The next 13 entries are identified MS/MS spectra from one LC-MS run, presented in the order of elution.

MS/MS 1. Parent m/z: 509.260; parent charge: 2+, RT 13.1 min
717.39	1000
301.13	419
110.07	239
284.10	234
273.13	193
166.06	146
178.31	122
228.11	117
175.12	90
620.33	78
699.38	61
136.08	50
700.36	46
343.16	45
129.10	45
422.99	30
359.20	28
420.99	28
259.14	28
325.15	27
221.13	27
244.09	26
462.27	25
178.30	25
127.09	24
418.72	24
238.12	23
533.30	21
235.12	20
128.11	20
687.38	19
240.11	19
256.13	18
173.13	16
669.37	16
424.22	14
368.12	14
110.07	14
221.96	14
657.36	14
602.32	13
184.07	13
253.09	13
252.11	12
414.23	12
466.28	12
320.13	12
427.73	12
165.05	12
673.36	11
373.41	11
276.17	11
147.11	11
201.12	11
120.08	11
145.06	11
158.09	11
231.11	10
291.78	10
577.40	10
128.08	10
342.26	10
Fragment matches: y1 +R = 175.12; y2 +T = 276.17; y4 +SV = 462.27; y5 +A = 533.30; y6 +S = 620.33; y7 +P = 717.39; y7++ = 359.20; y8++ +H = 427.73; b2 +YH = 301.13; y1-NH3 = 158.09; y2-NH3 = 259.14; y6-H2O = 602.32; y7-H2O = 699.38; y7-NH3 = 700.36; y8-H2O++ = 418.72; a2 = 273.13; internal VT-CO = 173.13; internal VT = 201.12; internal HP = 235.12; internal PSA-H2O = 238.12; internal PSA = 256.13; internal PSAS = 343.16; H immonium = 110.07; Y immonium = 136.08
Rank 1: YHPSASVTR
Match confidence: very high, 99%
Cleavages seen: 7 of 8 | Protein match: Cathepsin L1-like (O3P69_019055, A0AAW0T869) | Location: 218-226

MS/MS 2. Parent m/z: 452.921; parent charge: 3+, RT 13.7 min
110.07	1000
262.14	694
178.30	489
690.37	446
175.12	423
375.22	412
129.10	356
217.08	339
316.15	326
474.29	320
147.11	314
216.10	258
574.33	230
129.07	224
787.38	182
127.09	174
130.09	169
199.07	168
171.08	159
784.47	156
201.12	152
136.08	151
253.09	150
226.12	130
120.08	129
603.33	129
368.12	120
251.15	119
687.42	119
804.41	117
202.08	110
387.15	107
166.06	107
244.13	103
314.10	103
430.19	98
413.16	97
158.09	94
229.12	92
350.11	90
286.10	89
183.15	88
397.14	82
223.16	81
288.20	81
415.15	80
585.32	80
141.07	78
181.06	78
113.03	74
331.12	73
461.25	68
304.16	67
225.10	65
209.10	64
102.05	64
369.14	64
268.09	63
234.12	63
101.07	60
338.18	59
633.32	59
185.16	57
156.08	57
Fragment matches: y1 +R = 175.12; y4 +TGQ = 461.25; y5 +L = 574.33; y6 +L = 687.42; y7 +P = 784.47; b2 +LH = 251.15; y1-NH3 = 158.09; a2 = 223.16; Q immonium = 101.07; H immonium = 110.07
Rank 1: LHANHPLLTGQR
Match confidence: very high, 99%
Cleavages seen: 6 of 11 | Protein match: H(+)-transporting two-sector ATPase (O3P69_014476, A0AAW0TBR7) | Location: 209-220

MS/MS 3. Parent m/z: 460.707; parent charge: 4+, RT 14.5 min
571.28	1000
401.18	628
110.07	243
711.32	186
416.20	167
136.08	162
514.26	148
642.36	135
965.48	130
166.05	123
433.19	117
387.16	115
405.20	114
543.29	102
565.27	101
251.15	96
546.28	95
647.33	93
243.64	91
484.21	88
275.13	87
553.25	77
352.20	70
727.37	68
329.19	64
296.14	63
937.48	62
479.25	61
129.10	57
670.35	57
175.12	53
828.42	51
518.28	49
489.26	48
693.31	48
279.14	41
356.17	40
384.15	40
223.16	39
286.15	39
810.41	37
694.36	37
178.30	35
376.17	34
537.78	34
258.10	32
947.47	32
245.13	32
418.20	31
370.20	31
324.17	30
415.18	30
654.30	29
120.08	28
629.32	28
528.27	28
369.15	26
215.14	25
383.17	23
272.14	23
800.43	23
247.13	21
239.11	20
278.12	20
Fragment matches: y1 +R = 175.12; b2 +RD = 272.14; b3 +D = 387.16; b4 +P = 484.21; y2-H2O = 286.15; y6-NH3 = 694.36; b3-H2O = 369.15; Y immonium = 136.08
Rank 1: RDDPYGDM(+15.99)YGPRPER
Match confidence: high, 90%
Cleavages seen: 4 of 14 | Protein match: RRM domain-containing protein (O3P69_016372, A0AAW0TDX0) | Location: 219-233

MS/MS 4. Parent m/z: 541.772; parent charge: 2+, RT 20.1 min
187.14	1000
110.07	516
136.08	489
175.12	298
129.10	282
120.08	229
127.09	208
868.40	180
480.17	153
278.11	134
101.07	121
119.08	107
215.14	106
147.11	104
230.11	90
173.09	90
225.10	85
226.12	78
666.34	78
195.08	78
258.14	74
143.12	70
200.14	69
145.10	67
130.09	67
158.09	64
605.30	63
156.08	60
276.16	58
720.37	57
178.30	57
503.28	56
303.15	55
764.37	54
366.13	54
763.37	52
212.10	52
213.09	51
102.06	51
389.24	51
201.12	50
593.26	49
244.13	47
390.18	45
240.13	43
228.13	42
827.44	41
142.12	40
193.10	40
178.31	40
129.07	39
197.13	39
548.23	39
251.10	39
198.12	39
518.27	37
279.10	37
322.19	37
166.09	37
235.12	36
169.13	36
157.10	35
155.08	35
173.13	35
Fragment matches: y1 +R = 175.12; y6 = 720.37; b2 +QP = 226.12; y1-NH3 = 158.09; a1 = 101.07; a2 = 198.12; H immonium = 110.07; Y immonium = 136.08
Rank 1: QPHGYPLDR
Match confidence: high, 85%
Cleavages seen: 3 of 8

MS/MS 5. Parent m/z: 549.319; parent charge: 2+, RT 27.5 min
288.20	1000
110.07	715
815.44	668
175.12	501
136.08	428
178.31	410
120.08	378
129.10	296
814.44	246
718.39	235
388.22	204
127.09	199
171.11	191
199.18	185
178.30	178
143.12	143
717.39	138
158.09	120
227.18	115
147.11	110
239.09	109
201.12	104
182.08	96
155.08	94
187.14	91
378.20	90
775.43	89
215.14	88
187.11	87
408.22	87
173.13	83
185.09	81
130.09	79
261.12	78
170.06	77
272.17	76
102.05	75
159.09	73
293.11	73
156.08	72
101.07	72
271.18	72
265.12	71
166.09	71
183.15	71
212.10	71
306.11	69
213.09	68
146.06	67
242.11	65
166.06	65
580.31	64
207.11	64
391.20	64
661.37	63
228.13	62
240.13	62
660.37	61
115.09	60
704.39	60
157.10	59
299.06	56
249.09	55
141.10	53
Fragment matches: y1 +R = 175.12; y6 = 660.37; y7 +G = 717.39; y8 +P = 814.44; b2 +VA = 171.11; y1-NH3 = 158.09; a2 = 143.12; E immonium = 102.05
Rank 1: VAIPGSVEAVR
Match confidence: high, 90%
Cleavages seen: 5 of 10 | Protein match: Phospholysine phosphohistidine inorganic pyrophosphate phosphatase (O3P69_003940, A0AAW0UEZ4) | Location: 25-35

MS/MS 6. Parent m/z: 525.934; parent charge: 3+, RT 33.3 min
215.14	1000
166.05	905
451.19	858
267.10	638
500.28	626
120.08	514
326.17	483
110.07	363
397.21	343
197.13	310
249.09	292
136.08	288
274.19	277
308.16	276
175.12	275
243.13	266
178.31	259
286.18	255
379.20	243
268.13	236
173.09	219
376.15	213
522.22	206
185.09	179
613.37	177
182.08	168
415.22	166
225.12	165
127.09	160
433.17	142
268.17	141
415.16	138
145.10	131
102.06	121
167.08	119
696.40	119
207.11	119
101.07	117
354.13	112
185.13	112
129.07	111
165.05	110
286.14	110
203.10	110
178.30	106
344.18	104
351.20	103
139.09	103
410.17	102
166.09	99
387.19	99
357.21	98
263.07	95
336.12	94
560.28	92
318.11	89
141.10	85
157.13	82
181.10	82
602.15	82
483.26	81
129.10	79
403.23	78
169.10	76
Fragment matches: y1 +R = 175.12; y2 +V = 274.19; y3 +E = 403.23; y4 +P = 500.28; y5 +L = 613.37; b3 +LDM(+15.99) = 376.15; b5 +LA = 560.28; y4-NH3 = 483.26; y6-CH4SO = 696.40; Q immonium = 101.07; E immonium = 102.06
Rank 1: LDM(+15.99)LAQQM(+15.99)LPEVR
Match confidence: high, 90%
Cleavages seen: 7 of 12 | Protein match: Uncharacterized protein (O3P69_015884, A0AAW0T7W8) | Location: 201-213

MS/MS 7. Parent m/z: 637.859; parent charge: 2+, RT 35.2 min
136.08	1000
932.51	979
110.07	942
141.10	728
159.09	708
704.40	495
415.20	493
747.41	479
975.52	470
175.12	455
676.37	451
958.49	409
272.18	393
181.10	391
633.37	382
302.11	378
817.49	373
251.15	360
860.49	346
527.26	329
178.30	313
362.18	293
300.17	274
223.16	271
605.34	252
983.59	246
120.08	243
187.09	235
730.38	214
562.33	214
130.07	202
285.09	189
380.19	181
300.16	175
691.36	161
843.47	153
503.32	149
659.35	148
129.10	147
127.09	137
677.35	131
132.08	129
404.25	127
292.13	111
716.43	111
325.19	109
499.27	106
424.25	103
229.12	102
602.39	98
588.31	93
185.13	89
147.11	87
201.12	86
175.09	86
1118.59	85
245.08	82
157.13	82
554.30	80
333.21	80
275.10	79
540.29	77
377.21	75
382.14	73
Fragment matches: y1 +K = 147.11; y3 +SV = 333.21; y4 +A = 404.25; y5 +V = 503.32; y6 +V = 602.39; y7 +N = 716.43; y10 +GPL = 983.59; b2 +YQ = 292.13; y1-H2O = 129.10; b2-NH3 = 275.10; Y immonium = 136.08
Rank 1: YQGPLNVVASVK
Match confidence: high, 90%
Cleavages seen: 7 of 11 | Protein match: Alpha-2-macroglobulin (a2m, S6DEP8) | Location: 1296-1307

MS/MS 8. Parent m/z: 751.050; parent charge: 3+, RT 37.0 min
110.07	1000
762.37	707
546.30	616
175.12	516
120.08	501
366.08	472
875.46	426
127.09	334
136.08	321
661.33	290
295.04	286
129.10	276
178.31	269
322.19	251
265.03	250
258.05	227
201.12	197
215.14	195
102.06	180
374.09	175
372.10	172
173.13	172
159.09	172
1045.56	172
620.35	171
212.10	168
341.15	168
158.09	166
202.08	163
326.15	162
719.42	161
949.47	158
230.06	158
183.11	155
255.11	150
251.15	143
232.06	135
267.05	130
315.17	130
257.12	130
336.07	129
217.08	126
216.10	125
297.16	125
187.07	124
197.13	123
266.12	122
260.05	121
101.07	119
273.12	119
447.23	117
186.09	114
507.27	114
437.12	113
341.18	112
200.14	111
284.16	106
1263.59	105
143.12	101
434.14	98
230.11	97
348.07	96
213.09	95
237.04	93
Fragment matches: y1 +R = 175.12; y4 +NTG = 447.23; y5 +V = 546.30; y6 +D = 661.33; y7 +T = 762.37; y8 +I = 875.46; y10 +GL = 1045.56; b3 +ALH = 322.19; b5 +QG = 507.27; b6 +L = 620.35; b7 +V = 719.42; b9 +DD = 949.47; b12 +EQG = 1263.59; y1-NH3 = 158.09; internal NTG-H2O = 255.11; internal NTG = 273.12; internal VNT-H2O = 297.16; internal VNT = 315.17; Q immonium = 101.07; E immonium = 102.06; H immonium = 110.07
Rank 1: ALHQGLVDDEQGLITDVNTGR
Match confidence: very high, 99%
Cleavages seen: 13 of 20 | Protein match: Microtubule-actin cross-linking factor 1 (O3P69_011965, A0AAW0SK90) | Location: 3766-3786

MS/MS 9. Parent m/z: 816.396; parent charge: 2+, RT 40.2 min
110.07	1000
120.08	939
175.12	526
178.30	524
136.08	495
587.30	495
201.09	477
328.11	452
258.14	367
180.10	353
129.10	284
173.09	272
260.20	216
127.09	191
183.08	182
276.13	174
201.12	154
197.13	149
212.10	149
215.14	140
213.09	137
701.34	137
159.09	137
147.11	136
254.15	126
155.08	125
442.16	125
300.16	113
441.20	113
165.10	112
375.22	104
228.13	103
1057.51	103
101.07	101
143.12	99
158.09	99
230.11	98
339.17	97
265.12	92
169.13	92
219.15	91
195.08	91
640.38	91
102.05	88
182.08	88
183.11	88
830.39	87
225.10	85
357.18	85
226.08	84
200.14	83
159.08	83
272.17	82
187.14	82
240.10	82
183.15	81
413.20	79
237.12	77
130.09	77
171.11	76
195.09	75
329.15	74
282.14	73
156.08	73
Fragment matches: y1 +K = 147.11; y2 +L = 260.20; y3 +D = 375.22; y5 +PD = 587.30; y6 +N = 701.34; y7 +E = 830.39; y9 +NL = 1057.51; b2 +EA = 201.09; b3 +V = 300.16; y1-H2O = 129.10; y1-NH3 = 130.09; b2-H2O = 183.08; b3-H2O = 282.14; a1 = 102.05; a2 = 173.09; internal PDD = 328.11; internal NLE-H2O = 339.17; internal NLE = 357.18; internal PDDL = 441.20; internal NPDD = 442.16; Q immonium = 101.07; F immonium = 120.08
Rank 1: EAVFQNLENPDDLK
Match confidence: very high, 99%
Cleavages seen: 9 of 13

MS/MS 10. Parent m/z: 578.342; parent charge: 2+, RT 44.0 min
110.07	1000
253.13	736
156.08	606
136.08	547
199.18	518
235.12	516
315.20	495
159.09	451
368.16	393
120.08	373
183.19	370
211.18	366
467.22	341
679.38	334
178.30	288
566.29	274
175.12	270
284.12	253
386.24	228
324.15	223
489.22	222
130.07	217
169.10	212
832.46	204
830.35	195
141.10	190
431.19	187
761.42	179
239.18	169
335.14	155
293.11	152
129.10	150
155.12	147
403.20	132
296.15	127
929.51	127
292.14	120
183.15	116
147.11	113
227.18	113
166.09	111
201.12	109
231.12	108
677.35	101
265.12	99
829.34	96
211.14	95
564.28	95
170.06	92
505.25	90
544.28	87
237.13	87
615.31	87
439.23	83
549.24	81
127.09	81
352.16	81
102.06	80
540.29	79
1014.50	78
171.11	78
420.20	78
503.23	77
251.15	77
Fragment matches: y1 +K = 147.11; y3 +PA = 315.20; y4 +A = 386.24; y7 +DFI = 761.42; y8 +A = 832.46; y9 +P = 929.51; b2 +LI = 227.18; y1-H2O = 129.10; y2-NH3 = 201.12; a2 = 199.18; F immonium = 120.08
Rank 1: LIPADFIAPAK
Match confidence: very high, 99%
Cleavages seen: 6 of 10 | Protein match: Glucose-6-phosphate isomerase (O3P69_010778, A0AAW0TFS4) | Location: 404-414

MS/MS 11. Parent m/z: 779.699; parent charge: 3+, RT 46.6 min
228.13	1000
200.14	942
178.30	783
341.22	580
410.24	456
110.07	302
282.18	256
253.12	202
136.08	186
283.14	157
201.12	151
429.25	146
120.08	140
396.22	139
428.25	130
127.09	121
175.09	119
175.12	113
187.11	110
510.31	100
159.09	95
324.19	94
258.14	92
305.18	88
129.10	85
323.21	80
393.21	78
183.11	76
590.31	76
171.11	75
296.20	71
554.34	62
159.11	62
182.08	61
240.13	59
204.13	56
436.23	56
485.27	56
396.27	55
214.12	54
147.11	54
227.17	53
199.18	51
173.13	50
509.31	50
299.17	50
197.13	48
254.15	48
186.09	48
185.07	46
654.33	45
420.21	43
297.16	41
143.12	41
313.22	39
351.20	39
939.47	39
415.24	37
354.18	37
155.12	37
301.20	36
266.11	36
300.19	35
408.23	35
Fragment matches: y1 +K = 147.11; y2 +G = 204.13; y3 +T = 305.18; y4 +D = 420.21; y6 +GL = 590.31; b2 +LG = 171.11; b4 +AG = 299.17; b5 +H = 436.23; y1-H2O = 129.10; y2-NH3 = 187.11; a2 = 143.12; a5 = 408.23; H immonium = 110.07; F immonium = 120.08; Y immonium = 136.08
Rank 1: LGAGHPM(+15.99)GPFELM(+15.99)DYVGLDTGK
Match confidence: high, 90%
Cleavages seen: 8 of 21 | Protein match: 3-hydroxyacyl-CoA dehydrogenase (O3P69_016416, A0AAW0TFN9) | Location: 244-265

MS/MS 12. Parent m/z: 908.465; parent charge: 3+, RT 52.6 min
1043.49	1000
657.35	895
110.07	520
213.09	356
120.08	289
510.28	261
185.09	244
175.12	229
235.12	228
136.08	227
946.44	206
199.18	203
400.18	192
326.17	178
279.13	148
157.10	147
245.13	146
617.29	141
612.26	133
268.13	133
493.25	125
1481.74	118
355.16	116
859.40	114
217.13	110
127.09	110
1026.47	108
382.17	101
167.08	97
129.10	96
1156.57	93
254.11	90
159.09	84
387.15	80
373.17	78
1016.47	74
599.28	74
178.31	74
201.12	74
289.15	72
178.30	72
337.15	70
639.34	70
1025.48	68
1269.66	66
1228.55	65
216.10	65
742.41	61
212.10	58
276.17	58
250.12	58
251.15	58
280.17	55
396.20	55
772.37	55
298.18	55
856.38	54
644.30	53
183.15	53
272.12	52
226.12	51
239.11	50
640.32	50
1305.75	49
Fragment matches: y1 +R = 175.12; y2 +T = 276.17; y4 +PH = 510.28; y5 +F = 657.35; y6 +D = 772.37; y7 +S = 859.40; y8 +S = 946.44; y9 +P = 1043.49; y10 +I = 1156.57; y11 +L = 1269.66; y13 +PD = 1481.74; y3-NH3 = 396.20; y4-NH3 = 493.25; y5-H2O = 639.34; y5-NH3 = 640.32; y9-H2O = 1025.48; y9-NH3 = 1026.47; a2 = 199.18; internal PS-CO = 157.10; internal PS-H2O = 167.08; internal PS = 185.09; internal PD = 213.09; internal SQ = 216.10; internal PF-CO = 217.13; internal QP = 226.12; internal PH = 235.12; internal HT = 239.11; internal PF = 245.13; internal PSS-H2O = 254.11; internal PSS = 272.12; internal LPS-H2O = 280.17; internal LPS = 298.18; internal PDL = 326.17; internal PSTS = 373.17; internal PSSD = 387.15; internal PSSQ = 400.18; internal PSSQPD = 612.26; internal PSTSPF = 617.29; internal PFPSSQ = 644.30; H immonium = 110.07; F immonium = 120.08
Rank 1: LLPSTSPFPSSQPDLIPSSDFPHTR
Match confidence: high, 90%
Cleavages seen: 11 of 24 | Protein match: Alcohol acetyltransferase (O3P69_013383, A0AAW0U008) | Location: 117-141

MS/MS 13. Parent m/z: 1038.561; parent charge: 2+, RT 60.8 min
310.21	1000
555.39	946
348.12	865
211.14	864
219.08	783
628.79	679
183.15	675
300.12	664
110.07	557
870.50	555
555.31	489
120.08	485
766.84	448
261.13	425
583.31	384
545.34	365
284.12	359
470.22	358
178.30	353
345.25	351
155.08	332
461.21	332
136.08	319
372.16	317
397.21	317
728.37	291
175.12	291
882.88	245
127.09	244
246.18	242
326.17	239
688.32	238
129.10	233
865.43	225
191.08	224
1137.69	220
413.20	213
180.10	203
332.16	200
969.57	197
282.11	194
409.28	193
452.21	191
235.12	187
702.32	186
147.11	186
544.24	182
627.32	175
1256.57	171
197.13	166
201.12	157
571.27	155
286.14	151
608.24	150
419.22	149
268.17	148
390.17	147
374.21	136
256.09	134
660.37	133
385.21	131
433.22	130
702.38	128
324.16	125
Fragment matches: y1 +K = 147.11; y2 +V = 246.18; y3 +V = 345.25; y5 +PI = 555.39; y11 = 1137.69; b2 +M(+15.99)A = 219.08; b3 +E = 348.12; b4 +L = 461.21; b5 +M(+15.99) = 608.24; y1-H2O = 129.10; b2-CH4SO = 155.08; b3-CH4SO = 284.12; b4-CH4SO = 397.21; b5-CH4SO = 544.24; b7-CH4SO = 728.37; a2 = 191.08; internal GLP = 268.17; internal PSD-H2O = 282.11; internal DLG = 286.14; internal PSD = 300.12; internal PIV = 310.21; internal M(+15.99)LA = 332.16; internal ELM(+15.99)-H2O = 372.16; internal LM(+15.99)L = 374.21; internal ELM(+15.99) = 390.17; internal PIVV = 409.28; internal PSDL = 413.20; internal PSDLG = 470.22; internal PSDLGL = 583.31; F immonium = 120.08
Rank 1: M(+15.99)AELM(+15.99)LAFPSDLGLPIVVK
Match confidence: very high, 99%
Cleavages seen: 9 of 18

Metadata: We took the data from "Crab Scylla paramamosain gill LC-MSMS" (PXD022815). The sample comes from Scylla paramamosain. Label-free proteomics of mud crab gills to study responses to low (5 ppt) and high (33 ppt) salinity compared with 25 ppt control, after 6 hours and 10 days of exposure. Three individuals per group were sampled. Enzyme used for proteolysis: trypsin. Acquisition: HCD on Orbitrap Fusion Lumos.